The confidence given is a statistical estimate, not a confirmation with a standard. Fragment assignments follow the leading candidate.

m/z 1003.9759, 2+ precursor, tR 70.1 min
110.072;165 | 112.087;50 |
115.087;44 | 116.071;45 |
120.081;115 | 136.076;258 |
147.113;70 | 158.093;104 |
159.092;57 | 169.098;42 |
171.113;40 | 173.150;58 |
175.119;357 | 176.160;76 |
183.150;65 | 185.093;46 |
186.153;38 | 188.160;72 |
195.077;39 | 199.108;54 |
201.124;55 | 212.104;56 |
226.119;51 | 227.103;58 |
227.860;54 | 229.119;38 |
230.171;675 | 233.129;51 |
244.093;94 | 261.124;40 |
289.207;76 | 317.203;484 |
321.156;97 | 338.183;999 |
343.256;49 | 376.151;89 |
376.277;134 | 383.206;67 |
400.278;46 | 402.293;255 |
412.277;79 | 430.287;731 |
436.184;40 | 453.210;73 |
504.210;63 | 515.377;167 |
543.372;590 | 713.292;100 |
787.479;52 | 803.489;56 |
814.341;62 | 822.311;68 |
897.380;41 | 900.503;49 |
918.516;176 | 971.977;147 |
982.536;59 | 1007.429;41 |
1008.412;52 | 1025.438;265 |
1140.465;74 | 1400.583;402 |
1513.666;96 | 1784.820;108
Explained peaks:
- y1, 175.119
- y2, 338.183
- y3, 453.210
- y5, 713.292
- y6, 814.341
- b1, 317.203
- b2, 430.287
- b3, 543.372
- b5, 803.489
- b6, 918.516
- y1-NH3, 158.093
- y2-NH3, 321.156
- y3-NH3, 436.184
- y7-CH4SO, 897.380
- y8-CH4SO, 1025.438
- y9-CH4SO, 1140.465
- y11-CH4SO, 1400.583
- y12-CH4SO, 1513.666
- b2-H2O, 412.277
- b6-H2O, 900.503
- a1, 289.207
- a2, 402.293
- a3, 515.377
- precursor-CH4SO^2, 971.977
- int(PY-CO), 233.129
- int(DQ), 244.093
- int(PY), 261.124
- int(PYD), 376.151
- int(PYDQ), 504.210
- Imm-R-NH3, 112.087
- Imm-Y, 136.076
- intact tag, 230.171
Likeliest peptide: [+229.1629]-SLLPYDQM[+15.9949]TMEDYR
Match confidence: 99%
Molecular formula: C84[13C]4H136N19[15N]O29S2
Calculated mass: 2005.9328 Da
Precursor error: +2.2 ppm
Bonds covered: 10 of 13
Protein match: ATP synthase subunit d, mitochondrial (ATPsynD, Q24251)
Neutral mass: 2005.937 Da

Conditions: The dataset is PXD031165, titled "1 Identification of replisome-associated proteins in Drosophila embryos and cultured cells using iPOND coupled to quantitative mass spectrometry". The sample was taken from Drosophila melanogaster. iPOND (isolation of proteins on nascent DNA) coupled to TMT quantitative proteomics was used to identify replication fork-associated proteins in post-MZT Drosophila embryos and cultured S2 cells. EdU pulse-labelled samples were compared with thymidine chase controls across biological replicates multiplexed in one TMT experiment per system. Conditions of this sample: extract: iPOND streptavidin pull-down of EdU-labelled nascent chromatin; multiplexed conditions: EdU pulse and thymidine chase replicates. Protein digestion was performed with trypsin. The technique used to fragment the peptides was HCD.